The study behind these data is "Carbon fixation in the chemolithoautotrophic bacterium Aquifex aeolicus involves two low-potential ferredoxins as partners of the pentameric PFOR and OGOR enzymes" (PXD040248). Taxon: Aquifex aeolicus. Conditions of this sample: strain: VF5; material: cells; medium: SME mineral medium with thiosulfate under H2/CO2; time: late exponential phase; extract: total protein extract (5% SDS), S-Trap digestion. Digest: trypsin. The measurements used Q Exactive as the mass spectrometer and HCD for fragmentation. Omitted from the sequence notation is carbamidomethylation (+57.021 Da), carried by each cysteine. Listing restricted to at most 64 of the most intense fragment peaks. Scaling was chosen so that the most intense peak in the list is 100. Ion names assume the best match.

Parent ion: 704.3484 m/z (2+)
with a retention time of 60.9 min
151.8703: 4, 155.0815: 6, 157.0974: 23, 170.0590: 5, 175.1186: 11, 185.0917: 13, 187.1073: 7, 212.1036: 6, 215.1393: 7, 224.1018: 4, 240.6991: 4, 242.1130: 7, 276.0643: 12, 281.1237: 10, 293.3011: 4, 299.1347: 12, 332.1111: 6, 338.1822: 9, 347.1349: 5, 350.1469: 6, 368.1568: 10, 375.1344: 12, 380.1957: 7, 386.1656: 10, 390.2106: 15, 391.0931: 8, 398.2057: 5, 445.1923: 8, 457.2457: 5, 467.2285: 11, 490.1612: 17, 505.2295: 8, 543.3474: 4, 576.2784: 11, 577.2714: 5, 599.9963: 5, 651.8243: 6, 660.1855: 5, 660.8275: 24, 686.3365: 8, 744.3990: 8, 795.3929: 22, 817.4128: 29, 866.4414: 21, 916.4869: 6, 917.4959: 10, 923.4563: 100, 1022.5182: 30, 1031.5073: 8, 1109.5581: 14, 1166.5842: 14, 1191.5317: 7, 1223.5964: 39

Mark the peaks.
923.4563: y8
1223.5964: y12
1022.5182: y9
660.8275: y13++
157.0974: a2
795.3929: y6
866.4414: y7
1166.5842: y11
1109.5581: y10
185.0917: b2
299.1347: b4
175.1186: y1
467.2285: b6-H2O
386.1656: b5
281.1237: b4-H2O
368.1568: b5-H2O
338.1822: y2
187.1073: internal SV
242.1130: b3
212.1036: internal PGG
651.8243: y13-H2O++
155.0815: internal PG
398.2057: internal PGGSV
224.1018: b3-H2O

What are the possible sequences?
SPGGSVGASQEIYR, 99%